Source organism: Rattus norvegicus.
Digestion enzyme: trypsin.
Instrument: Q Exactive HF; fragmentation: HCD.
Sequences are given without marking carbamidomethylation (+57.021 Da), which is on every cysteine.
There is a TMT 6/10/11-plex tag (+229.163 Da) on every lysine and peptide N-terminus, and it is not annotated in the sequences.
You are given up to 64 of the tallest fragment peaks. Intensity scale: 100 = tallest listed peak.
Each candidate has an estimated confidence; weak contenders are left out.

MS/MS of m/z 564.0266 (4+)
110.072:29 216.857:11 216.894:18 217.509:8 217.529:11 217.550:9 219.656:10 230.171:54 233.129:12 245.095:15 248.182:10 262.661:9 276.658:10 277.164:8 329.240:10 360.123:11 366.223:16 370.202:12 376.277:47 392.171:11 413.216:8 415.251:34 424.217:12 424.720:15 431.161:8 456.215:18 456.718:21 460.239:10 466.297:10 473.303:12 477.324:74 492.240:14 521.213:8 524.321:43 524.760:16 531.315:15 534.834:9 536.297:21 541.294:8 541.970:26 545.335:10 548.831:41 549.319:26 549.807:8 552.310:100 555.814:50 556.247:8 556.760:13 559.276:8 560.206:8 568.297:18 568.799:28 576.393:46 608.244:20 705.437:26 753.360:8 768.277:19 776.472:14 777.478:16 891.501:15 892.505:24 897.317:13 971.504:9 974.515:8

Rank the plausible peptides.
VHSGEKPYECSECGR
Assignment confidence: high

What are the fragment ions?
110.072 imm H, 230.171 tag ion, 277.164 b3²⁺, 329.240 b1, 366.223 b6³⁺, 370.202 b5²⁺, 392.171 y3, 466.297 b2, 521.213 y4, 548.831 b6²⁺, 608.244 y5, 768.277 y6, 897.317 y7

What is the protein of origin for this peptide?
ZFP92 zinc finger protein (Zfp92, A0ABK0LCL6), residues 333 to 347 (not unique: other genes encoding it, 1).